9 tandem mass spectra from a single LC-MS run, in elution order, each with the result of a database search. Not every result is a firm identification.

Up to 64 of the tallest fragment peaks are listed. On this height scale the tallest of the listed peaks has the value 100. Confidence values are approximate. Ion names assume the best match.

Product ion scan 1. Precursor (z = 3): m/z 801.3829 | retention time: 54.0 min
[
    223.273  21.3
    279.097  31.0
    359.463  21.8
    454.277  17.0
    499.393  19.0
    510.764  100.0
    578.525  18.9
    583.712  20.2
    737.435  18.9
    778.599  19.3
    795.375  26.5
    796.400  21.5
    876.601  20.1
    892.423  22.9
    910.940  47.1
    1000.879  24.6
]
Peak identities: y6+ = 795.375; y7+ +P = 892.423; y8++ +K = 510.764; y16++ = 910.940; b2+ +YD = 279.097
Call: YDSSKTELASSPDKPADDRYR selected as M+1, 0.90
Molecular formula: C101H157N29O39
Protein: Porin domain-containing protein (CT0893, Q8KE01)
Species: Chlorobaculum tepidum
Neutral mass: 2401.127 Da (M+1 peak)

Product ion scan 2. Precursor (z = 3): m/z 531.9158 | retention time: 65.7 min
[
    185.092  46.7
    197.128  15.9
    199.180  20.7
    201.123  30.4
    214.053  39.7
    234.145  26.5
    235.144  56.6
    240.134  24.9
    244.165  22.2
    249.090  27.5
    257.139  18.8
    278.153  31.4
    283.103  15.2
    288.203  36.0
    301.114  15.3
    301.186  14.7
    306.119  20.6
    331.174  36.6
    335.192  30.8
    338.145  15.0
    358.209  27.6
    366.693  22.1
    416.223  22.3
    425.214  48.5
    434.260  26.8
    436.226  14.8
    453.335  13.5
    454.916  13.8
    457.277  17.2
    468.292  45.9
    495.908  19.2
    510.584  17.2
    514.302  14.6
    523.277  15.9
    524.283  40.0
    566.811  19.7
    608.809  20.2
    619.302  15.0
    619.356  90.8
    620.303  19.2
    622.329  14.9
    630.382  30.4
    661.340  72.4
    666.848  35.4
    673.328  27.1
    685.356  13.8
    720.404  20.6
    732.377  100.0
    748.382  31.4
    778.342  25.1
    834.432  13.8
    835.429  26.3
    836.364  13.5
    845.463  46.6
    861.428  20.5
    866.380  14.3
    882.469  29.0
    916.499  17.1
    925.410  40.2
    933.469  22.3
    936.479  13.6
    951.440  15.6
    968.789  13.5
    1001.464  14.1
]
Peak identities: no assignments
Call: unknown
Neutral mass: 1592.726 Da

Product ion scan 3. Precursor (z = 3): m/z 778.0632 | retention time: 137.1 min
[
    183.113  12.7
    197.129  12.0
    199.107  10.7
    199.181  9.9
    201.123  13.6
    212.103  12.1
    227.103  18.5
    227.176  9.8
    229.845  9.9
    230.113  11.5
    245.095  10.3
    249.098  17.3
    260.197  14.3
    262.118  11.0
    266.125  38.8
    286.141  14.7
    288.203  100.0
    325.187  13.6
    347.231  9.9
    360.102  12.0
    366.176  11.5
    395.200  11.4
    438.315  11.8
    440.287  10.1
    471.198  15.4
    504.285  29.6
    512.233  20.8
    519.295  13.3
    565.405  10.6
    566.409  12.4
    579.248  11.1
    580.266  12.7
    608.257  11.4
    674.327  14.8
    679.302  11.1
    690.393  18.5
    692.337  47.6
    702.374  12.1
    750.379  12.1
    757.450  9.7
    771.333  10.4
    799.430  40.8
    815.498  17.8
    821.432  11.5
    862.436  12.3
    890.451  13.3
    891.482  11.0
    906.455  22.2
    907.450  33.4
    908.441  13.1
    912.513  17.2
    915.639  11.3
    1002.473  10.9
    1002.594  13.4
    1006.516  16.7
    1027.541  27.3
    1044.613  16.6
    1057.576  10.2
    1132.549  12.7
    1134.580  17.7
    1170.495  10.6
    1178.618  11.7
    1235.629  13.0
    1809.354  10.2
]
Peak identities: y2+ +LK = 260.197; y7+ = 821.432; b2+ +HQ = 266.125; b5+ +PDT = 579.248; b6+ +L = 692.337; b7++ +P = 395.200; y7-CH4SO+ = 757.450; b2-NH3+ = 249.098; b6-H2O+ = 674.327
Call: HQPDTLPPPVQWNAM[Oxidation]ETLLK selected as M+1, 0.55; HQPDTLPPPVQWN[Deamidated]AM[Oxidation]ETLLK, 0.20
Neutral mass: 2331.168 Da (M+1 peak)

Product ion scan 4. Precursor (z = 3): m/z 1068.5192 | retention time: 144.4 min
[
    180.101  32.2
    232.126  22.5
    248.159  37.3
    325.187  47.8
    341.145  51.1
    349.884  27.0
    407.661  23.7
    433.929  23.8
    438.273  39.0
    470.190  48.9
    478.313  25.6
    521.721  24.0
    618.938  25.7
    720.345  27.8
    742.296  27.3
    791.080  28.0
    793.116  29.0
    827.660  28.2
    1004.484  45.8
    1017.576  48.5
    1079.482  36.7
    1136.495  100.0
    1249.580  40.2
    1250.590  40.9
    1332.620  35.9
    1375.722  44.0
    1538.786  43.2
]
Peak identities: y2+ +TK = 248.159; y6+ = 720.345; y9+ +TEE = 1079.482; y10+ +G = 1136.495; y11+ +L = 1249.580; y24++ = 1332.620; y3-H2O++ = 180.101; internal PLN = 325.187; internal PQD = 341.145; internal PLNI = 438.273; internal PQDE = 470.190; y11+ iso1 = 1250.590
Call: LSQPLNISNASPQDEVIM[Oxidation]LGTEEDLDETK selected as M+1, 0.55
Neutral mass: 3202.536 Da (M+1 peak)

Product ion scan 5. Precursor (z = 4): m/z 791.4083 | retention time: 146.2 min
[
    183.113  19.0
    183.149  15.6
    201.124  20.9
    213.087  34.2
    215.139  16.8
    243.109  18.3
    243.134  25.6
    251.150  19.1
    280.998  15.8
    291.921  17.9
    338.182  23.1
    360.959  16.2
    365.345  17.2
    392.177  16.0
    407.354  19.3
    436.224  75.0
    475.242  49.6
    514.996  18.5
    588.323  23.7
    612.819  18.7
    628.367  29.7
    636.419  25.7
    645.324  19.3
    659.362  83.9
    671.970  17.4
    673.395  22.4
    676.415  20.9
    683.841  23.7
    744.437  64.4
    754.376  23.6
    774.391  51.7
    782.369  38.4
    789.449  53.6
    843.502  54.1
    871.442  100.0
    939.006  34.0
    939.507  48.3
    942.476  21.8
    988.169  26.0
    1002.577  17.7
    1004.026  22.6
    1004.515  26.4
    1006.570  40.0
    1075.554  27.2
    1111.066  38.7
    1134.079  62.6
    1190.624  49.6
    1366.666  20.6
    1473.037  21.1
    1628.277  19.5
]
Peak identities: y2+ +YR = 338.182; y3+ +H = 475.242; y4+ +L = 588.323; y5+ +A = 659.362; y6+ +D = 774.391; y7+ +P = 871.442; y7++ = 436.224; y8+ +A = 942.476; y14++ = 789.449; y17++ +SPD = 939.006; y21++ = 1134.079; y22++ +I = 1190.624; b2+ +VT = 201.124; b7+ = 782.369; b2-H2O+ = 183.113; a7+ = 754.376; internal PD = 213.087; internal LE-CO = 215.139; internal LE = 243.134; internal HI = 251.150; y17++ iso1 = 939.507
Call: VTDSLEHIGGFESPDVRPVLAAPDALHYR selected as M+1, 0.90
Molecular formula: C141H217N39O44
Protein: Uncharacterized RNA methyltransferase CT0009 (CT0009, Q8KGF9)
Species: Chlorobaculum tepidum
Neutral mass: 3161.604 Da (M+1 peak)

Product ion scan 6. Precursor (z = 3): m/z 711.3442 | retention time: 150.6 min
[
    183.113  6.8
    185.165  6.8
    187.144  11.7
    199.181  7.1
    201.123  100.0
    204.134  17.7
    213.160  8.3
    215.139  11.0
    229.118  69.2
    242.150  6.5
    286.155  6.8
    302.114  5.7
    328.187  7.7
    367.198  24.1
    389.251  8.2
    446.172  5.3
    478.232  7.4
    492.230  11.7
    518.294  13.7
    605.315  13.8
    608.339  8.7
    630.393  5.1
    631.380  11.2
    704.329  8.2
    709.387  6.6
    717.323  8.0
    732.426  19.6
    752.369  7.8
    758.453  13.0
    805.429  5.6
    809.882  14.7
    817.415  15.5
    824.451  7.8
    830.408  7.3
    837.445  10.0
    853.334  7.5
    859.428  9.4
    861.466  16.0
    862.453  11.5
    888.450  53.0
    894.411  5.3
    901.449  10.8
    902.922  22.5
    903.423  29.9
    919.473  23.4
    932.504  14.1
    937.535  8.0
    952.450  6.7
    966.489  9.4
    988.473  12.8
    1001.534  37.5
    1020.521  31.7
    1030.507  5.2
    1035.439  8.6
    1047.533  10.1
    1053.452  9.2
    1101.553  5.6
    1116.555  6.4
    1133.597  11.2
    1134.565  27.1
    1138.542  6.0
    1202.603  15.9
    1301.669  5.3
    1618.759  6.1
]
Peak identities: y2+ +GK = 204.134; y3+ +Y = 367.198; y5+ +LQ = 608.339; y6+ +T = 709.387; y8+ +GA = 837.445; y9+ +E[Cation:Na] = 988.473; y10+ +I = 1101.553; y11+ +T = 1202.603; y12+ +V = 1301.669; y14++ +SD = 752.369; y15+ +D = 1618.759; y15++ = 809.882; y16++ +W = 902.922; y17++ +V = 952.450; b2+ +DL = 229.118; b3+ +V = 328.187; y4-NH3+ = 478.232; y16-NH3++ = 894.411; a2+ = 201.123; y16++ iso1 = 903.423
Call: DLVWDSDVTIEGATLQYGK plus a sodium ion in place of a proton (+21.982 Da), site not determined, 0.90
Protein: Porin domain-containing protein (CT0893, Q8KE01)
Species: Chlorobaculum tepidum
Neutral mass: 2131.011 Da

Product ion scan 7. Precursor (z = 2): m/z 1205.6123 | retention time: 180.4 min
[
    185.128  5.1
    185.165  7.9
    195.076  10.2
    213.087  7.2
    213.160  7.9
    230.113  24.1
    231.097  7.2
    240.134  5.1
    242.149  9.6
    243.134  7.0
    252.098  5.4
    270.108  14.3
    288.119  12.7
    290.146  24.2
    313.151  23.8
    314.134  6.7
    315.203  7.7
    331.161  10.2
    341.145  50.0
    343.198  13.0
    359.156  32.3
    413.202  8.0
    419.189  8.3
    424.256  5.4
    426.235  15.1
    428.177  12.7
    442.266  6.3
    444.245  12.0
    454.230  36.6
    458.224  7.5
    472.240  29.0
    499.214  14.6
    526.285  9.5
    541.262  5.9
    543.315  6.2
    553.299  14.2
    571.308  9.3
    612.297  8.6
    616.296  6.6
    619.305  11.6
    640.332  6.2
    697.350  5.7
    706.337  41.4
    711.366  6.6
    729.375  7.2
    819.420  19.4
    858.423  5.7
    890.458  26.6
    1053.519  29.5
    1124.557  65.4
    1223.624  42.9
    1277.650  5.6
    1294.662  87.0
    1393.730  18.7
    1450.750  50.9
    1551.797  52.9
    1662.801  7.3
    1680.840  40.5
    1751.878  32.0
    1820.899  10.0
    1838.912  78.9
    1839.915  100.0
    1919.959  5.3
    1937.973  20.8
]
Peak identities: y2+ +DR = 290.146; y3+ +E = 419.189; y5+ +SL = 619.305; y6+ +S = 706.337; y7+ +I = 819.420; y8+ +A = 890.458; y9+ +Y = 1053.519; y10+ +A = 1124.557; y11+ +V = 1223.624; y12+ +A = 1294.662; y13+ +V = 1393.730; y14+ +G = 1450.750; y15+ +T = 1551.797; y16+ +E = 1680.840; y17+ +A = 1751.878; y18+ +S = 1838.912; y19+ +V = 1937.973; b2+ +ET = 231.097; b3+ +G = 288.119; b4+ +A = 359.156; b5+ +L = 472.240; b6+ +V = 571.308; b8+ +SA = 729.375; b9+ +E = 858.423; y18-H2O+ = 1820.899; y19-H2O+ = 1919.959; b2-H2O+ = 213.087; b3-H2O+ = 270.108; b4-H2O+ = 341.145; b5-H2O+ = 454.230; b6-H2O+ = 553.299; b7-H2O+ = 640.332; b8-H2O+ = 711.366; a4+ = 331.161; a5+ = 444.245; a6+ = 543.315; internal AL = 185.128; internal LV-CO = 185.165; internal LV = 213.160; internal TGA = 230.113; internal GAL = 242.149; internal LE = 243.134; internal TGAL = 343.198; y18+ iso1 = 1839.915
Call: ETGALVSAETGVAVAYAISSLEDR selected as M+1, 0.99
Molecular formula: C103H169N27O39
Protein: Large ribosomal subunit assembly factor BipA (typA, Q8KCJ5)
Species: Chlorobaculum tepidum
Neutral mass: 2409.210 Da (M+1 peak)

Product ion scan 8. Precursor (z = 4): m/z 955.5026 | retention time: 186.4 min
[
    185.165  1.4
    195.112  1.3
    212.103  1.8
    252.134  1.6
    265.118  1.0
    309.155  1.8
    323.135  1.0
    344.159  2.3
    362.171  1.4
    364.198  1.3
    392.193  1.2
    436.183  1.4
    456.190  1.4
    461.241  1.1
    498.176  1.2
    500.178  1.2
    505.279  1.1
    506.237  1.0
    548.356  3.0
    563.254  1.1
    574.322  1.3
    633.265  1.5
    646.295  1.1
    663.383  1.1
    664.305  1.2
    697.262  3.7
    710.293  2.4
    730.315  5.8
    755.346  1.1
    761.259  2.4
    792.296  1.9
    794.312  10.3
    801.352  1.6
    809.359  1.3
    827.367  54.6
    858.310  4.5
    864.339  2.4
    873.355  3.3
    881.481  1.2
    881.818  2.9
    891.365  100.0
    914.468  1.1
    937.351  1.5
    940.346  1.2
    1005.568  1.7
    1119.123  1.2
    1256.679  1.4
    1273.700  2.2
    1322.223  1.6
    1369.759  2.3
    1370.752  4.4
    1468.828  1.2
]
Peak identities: y4+ = 548.356; y5+ +D = 663.383; y8+ +TLQ = 1005.568; y10+ +NH = 1256.679; y11+ +L = 1369.759; y12+ +V = 1468.828; y23++ = 1273.700; y24++ +P = 1322.223; y24+++ = 881.818; y25++ +P = 1370.752; b9-H2O+ = 914.468
Call: EGATPYTVLM[Oxidation]PPPN[Deamidated]VTGSLTLGHVLNHTLQDIFIR, 0.75
Neutral mass: 3817.981 Da

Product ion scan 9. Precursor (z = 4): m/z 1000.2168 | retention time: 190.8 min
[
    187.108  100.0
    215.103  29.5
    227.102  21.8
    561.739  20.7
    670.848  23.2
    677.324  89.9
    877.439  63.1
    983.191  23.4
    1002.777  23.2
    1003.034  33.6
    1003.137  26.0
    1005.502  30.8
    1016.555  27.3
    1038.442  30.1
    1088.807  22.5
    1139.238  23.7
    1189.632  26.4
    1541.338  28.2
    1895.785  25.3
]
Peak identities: y5+ = 677.324; y7+ +SL = 877.439; y8+ +Q = 1005.502; y10+ +AL = 1189.632; b2+ +DV = 215.103; a2+ = 187.108; internal PE = 227.102
Call: DVQSDTTEAESDFFHSLLHEEVYQALQSLPEEFR selected as M+1, 0.60
Neutral mass: 3996.838 Da (M+1 peak)

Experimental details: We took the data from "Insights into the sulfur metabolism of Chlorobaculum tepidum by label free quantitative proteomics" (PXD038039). Biological source: Chlorobaculum tepidum TLS. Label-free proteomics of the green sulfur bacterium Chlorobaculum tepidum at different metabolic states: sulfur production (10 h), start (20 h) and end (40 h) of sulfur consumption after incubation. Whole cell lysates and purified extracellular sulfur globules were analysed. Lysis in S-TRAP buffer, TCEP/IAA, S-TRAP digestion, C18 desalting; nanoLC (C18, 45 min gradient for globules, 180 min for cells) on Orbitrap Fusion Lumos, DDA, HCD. Recorded for this sample: material: whole cell lysate; time: 20 hours post incubation. For digestion, trypsin was used. The experiment used HCD for fragmentation.